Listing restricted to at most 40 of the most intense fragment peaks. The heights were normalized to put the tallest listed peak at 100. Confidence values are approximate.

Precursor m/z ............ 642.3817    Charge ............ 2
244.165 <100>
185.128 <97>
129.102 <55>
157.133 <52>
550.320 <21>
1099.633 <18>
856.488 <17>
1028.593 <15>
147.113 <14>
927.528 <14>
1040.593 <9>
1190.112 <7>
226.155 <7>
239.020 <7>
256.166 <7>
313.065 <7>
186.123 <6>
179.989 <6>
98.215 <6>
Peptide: IAATAEKIELPK - 90%
PTMs: none
Elemental formula: C58H102N14O18
Calculated monoisotopic mass: 1282.7497 Da
Intensity explained: 88%
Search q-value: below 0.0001
From protein: Uncharacterized protein (NVIE_026590, A0A060HNA2)
Location: 772-783
Order not fixed by the main ion series: I1-A2, T4-E9
Marked peaks: 129.102 y1-H2O, 147.113 y1, 157.133 a2, 185.128 b2, 226.155 y2-H2O, 244.165 y2, 256.166 b3, 550.320 y10++, 927.528 b9, 1028.593 y9, 1040.593 b10, 1099.633 y10

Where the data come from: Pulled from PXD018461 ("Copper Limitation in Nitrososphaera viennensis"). Sample source (organism): Nitrososphaera viennensis EN76. Conditions of this sample: strain: EN76; material: cells; treatment: copper limitation (TETA chelator); time: 13 days; extract: TRIzol protein extract. Cleavage enzyme: trypsin. Measured on Q Exactive Plus. Note that fragments of known charge are reported as if singly charged.